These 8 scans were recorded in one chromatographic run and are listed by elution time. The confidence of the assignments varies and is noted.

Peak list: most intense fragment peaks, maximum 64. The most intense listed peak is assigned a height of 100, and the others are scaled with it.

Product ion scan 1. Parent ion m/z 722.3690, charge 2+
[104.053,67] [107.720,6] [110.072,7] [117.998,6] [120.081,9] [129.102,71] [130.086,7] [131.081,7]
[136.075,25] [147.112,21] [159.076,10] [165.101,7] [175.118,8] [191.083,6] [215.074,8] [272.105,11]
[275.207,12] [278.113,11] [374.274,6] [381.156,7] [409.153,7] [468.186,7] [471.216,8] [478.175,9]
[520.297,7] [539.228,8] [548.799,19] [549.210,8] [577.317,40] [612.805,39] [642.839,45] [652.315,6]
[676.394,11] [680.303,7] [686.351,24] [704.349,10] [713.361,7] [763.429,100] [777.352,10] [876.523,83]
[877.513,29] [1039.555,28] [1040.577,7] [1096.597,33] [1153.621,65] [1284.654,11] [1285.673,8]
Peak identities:
y1 +K 147.112
y2 +K 275.207
y3 +V 374.274
y6 +SQS 676.394
y7 +S 763.429
y8 +I 876.523
y9^2 +Y 520.297
y10 +G 1096.597
y10^2 548.799
y11 +G 1153.621
y11^2 577.317
y12 +M 1284.654
y12^2 642.839
y13^2 +S 686.351
b2 +AS 159.076
b7 680.303
y1-H2O 129.102
y1-NH3 130.086
b3-H2O 272.105
b6-H2O 549.210
a2 131.081
a7 652.315
parent-NH3^2 713.361
internal GGY 278.113
internal MGGY 409.153
M immonium 104.053
Y immonium 136.075
Possible peptides: {"ASMGGYISSQSVKK selected as M+1": "very high, 99%"}

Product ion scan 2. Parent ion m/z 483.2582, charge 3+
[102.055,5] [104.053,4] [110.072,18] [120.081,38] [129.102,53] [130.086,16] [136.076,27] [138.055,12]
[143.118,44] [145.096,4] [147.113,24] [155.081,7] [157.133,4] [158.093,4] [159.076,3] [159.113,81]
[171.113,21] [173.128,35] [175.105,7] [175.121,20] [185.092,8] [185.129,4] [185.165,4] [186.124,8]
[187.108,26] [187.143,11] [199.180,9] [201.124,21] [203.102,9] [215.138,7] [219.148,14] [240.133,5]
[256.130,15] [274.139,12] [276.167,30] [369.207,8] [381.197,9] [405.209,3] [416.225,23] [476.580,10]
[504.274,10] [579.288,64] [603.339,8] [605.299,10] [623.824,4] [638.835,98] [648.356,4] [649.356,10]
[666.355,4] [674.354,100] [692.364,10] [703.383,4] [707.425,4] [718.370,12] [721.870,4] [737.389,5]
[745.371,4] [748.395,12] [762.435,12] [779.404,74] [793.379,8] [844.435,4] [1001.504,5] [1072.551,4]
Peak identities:
y1 +R 175.121
y2 +T 276.167
y3 +E 405.209
y4 +V 504.274
y5 +V 603.339
y11^2 638.835
y12^2 +A 674.354
b2 +VA 171.113
b8 844.435
y1-NH3 158.093
a2 143.118
E immonium 102.055
Y immonium 136.076
Possible peptides: {"VAGYRAPEVVETR selected as M+1": "high, 90%"}

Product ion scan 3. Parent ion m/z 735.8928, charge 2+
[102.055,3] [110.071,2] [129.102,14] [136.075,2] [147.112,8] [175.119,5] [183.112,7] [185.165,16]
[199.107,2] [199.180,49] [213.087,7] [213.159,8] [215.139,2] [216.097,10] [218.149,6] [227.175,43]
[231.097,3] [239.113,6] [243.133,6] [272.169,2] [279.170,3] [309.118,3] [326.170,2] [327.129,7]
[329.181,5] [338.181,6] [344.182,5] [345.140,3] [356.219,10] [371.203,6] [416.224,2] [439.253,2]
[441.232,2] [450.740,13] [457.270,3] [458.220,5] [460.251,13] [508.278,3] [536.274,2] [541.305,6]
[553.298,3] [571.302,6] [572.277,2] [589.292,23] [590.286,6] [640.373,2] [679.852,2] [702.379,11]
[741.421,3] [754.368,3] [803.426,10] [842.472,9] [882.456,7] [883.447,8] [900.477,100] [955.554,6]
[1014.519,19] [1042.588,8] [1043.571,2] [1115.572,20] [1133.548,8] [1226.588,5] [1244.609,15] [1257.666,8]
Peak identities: -
Possible peptides: no reliable match

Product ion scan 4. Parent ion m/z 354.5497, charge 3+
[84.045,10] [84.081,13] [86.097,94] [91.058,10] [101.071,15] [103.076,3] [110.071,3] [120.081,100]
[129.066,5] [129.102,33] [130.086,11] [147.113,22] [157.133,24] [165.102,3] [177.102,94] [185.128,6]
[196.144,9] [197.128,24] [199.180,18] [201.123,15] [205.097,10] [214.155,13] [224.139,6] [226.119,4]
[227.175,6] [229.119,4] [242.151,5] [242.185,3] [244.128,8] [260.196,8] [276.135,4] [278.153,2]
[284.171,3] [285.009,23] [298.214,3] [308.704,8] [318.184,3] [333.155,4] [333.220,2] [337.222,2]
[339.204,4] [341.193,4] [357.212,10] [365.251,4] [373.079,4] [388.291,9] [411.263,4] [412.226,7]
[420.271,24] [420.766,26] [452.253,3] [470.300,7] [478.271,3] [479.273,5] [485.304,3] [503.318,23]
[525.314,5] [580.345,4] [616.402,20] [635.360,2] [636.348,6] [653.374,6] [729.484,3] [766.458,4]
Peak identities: -
Possible peptides: no confident match

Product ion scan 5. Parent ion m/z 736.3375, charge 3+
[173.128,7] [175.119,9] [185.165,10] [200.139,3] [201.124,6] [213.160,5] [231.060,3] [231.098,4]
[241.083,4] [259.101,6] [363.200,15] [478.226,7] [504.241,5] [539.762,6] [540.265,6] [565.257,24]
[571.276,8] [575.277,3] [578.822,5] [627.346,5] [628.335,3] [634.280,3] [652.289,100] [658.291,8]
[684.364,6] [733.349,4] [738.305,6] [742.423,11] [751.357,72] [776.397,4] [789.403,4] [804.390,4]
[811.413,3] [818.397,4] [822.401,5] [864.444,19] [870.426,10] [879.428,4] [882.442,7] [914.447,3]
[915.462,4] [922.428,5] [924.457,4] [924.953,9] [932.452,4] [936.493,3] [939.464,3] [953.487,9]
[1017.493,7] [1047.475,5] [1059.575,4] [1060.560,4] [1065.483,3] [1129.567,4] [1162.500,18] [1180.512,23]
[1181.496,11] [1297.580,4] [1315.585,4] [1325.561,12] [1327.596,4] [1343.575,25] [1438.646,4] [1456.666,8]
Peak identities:
y4 478.226
y5 +S 565.257
y6 +S 652.289
y7 +V 751.357
y8 +L 864.444
y15^2 818.397
y17^2 +LE 939.464
b7 822.401
b8 +G 879.428
b10 +AD 1065.483
b11 +D 1180.512
b12 +Y 1343.575
b13 +L 1456.666
y6-H2O 634.280
y7-H2O 733.349
b2-H2O 241.083
b7-H2O 804.390
b9-H2O 932.452
b10-H2O 1047.475
b11-H2O 1162.500
b12-H2O 1325.561
b13-H2O 1438.646
a2 231.098
a12 1315.585
internal LV-CO 185.165
internal LV 213.160
internal DD 231.060
Possible peptides: {"Q(deam)EALEHLGADDYLVSSDTDK": "high, 90%"}

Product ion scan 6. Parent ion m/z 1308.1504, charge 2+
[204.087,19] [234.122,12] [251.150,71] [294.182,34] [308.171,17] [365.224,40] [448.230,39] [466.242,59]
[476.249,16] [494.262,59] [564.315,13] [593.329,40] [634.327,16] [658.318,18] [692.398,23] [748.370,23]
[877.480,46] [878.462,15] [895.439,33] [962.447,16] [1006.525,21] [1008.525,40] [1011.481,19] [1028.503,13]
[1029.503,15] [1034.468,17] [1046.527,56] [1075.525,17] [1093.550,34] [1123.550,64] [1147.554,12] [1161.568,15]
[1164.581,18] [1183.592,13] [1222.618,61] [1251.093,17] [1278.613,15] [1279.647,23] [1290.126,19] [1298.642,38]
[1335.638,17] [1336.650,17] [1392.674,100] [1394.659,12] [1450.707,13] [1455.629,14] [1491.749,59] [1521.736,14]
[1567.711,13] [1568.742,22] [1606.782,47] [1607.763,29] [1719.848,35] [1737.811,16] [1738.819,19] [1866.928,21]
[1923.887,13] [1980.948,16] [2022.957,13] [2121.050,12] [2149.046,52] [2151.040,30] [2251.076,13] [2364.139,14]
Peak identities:
y2 +FK 294.182
y3 +A 365.224
y4 +E 494.262
y5 +V 593.329
y6 +V 692.398
y8 +GQ 877.480
y9 +E 1006.525
y10 +S 1093.550
y11 +A 1164.581
y12 +N 1278.613
y13 +G 1335.638
y14 +G 1392.674
y15 +V 1491.749
y16 +D 1606.782
y17 +L 1719.848
y18 +F 1866.928
y19 +N 1980.948
y21 +PA 2149.046
y24 +GGT 2364.139
y25^2 +H 1251.093
b2 +LH 251.150
b3 +G 308.171
b5 +GT 466.242
b7 +PA 634.327
b8 +N 748.370
b9 +F 895.439
b10 +L 1008.525
b11 +D 1123.550
b12 +V 1222.618
b13 +G 1279.647
b14 +G 1336.650
b15 +N 1450.707
b16 +A 1521.736
b18 +SE 1737.811
b21^2 +GQV 1011.481
b22 +V 2121.050
y4-H2O 476.249
y10-H2O 1075.525
y11-NH3 1147.554
b5-H2O 448.230
parent-H2O^2 1298.642
internal PANFLD 658.318
b18 13C 1738.819
Possible peptides: {"LHGGTPANFLDVGGNASEGQVVEAFK selected as M+1": "very high, 99%"}

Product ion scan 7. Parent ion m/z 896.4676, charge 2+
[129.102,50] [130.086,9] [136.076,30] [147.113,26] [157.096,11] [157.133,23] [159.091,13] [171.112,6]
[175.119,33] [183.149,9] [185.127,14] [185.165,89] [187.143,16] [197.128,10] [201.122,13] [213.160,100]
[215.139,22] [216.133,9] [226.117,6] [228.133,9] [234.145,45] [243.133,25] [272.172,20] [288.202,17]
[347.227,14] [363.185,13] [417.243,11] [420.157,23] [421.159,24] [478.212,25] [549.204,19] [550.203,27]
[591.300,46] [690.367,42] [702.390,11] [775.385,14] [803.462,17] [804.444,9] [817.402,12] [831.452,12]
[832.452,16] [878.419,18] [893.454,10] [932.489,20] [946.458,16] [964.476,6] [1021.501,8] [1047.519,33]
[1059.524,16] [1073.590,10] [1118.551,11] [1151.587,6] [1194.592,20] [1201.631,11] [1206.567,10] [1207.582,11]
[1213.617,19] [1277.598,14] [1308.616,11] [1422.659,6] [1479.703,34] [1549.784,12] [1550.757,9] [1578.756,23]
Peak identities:
y1 +K 147.113
y2 +S 234.145
y3 +E 363.185
y4 +D 478.212
y5 +L 591.300
y6 +V 690.367
y7 +I 803.462
y8 +E 932.489
y9 +D 1047.519
y10 +F 1194.592
y11 +N 1308.616
y12 +N 1422.659
y13 +G 1479.703
y14 +V 1578.756
b2 +IV 213.160
y1-H2O 129.102
y1-NH3 130.086
y2-H2O 216.133
a2 185.165
internal VG 157.096
internal EI-CO 215.139
internal EI 243.133
Possible peptides: {"IVVGNNFDEIVLDESK selected as M+1": "low, 50%", "VIVGNNFDEIVLDESK selected as M+1": "low, 45%"}
More than one sequence is compatible with the scan.

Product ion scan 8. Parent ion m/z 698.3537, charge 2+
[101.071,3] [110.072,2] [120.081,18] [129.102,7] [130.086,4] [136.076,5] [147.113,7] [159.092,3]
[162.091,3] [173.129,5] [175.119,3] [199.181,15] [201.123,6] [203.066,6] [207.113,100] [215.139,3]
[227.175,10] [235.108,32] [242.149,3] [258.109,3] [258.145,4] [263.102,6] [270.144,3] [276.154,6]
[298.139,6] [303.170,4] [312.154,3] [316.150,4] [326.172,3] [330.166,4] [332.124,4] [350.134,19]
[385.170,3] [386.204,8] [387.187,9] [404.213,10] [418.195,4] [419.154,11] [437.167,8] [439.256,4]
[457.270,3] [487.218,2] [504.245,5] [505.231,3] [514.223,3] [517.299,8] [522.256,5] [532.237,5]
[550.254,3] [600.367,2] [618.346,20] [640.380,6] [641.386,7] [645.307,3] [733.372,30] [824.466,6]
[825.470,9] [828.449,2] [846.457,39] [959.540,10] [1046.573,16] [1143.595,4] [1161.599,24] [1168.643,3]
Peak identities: -
Possible peptides: no confident match

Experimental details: Cleaved with trypsin. Which instrument? Q Exactive HF.